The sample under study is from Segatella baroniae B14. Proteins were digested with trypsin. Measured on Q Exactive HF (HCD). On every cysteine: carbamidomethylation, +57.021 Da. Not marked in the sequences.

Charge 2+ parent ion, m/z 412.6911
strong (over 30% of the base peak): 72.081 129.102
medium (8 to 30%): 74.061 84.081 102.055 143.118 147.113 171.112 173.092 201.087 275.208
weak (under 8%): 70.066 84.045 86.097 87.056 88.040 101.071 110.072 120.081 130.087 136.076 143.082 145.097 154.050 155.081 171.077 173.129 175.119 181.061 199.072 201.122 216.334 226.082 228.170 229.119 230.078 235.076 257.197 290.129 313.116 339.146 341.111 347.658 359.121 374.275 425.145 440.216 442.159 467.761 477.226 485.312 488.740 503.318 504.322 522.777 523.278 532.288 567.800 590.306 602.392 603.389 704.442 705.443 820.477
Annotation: 86.097 = Imm-L/I | 87.056 = Imm-N | 171.077 = b2-CH4SO | 175.119 = y1 | 235.076 = b2 | 477.226 = y4 | 590.306 = y5
Proposed sequence: SM[Oxidation]IMNGR, 90%
Modified residues: oxidation on M2 | Monoisotopic mass: 823.3680 Da | Backbone bonds with an ion: 3 of 6 | Protein: Riboflavin synthase (ribE, D8DYZ3) | Species: Segatella baroniae